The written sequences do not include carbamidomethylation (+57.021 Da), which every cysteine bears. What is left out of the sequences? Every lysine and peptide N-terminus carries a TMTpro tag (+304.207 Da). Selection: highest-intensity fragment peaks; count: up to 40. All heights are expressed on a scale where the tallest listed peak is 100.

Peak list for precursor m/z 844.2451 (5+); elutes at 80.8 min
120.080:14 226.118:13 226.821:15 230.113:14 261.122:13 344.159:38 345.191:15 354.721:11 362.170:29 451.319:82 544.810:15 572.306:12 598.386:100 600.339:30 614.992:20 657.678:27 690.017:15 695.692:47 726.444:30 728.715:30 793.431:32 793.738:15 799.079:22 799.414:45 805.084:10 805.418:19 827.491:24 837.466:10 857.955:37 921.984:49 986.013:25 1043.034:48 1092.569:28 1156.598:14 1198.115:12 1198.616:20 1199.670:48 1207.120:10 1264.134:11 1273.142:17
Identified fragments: 451.319 y1 +K, 598.386 y2 +F, 726.444 y3 +Q, 827.491 y4 +T, 1199.670 y8, 600.339 y8^2, 837.466 y12^2, 544.810 b6^2, 793.431 b11^2, 857.955 b12^2 +E, 572.306 b12^3, 921.984 b13^2 +Q, 614.992 b13^3, 986.013 b14^2 +Q, 657.678 b14^3, 1043.034 b15^2 +N, 695.692 b15^3, 1092.569 b16^2 +V, 728.715 b16^3, 1156.598 b17^2 +Q, 1207.120 b18^2 +T, 805.084 b18^3, 1198.115 b18-H2O^2, 1198.616 b18-NH3^2, 1264.134 b19-NH3^2, 226.118 internal-PAG, 230.113 internal-QT, 261.122 internal-PY, 344.159 internal-PYT-H2O, 362.170 internal-PYT, 120.080 imm F, 805.418 b18^3+i
Candidates, best first:
1) YVEVHRPLSAEEQQNVQTMPYTLPAGFTQFK: confident, 99%
Modified residues: only the fixed ones | Formula: C179[13C]14H296N44[15N]4O55S | Monoisotopic mass: 4216.1912 Da | Backbone bonds with an ion: 15 of 30

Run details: Proteolytic enzyme: trypsin. Data were collected on Orbitrap Fusion Lumos.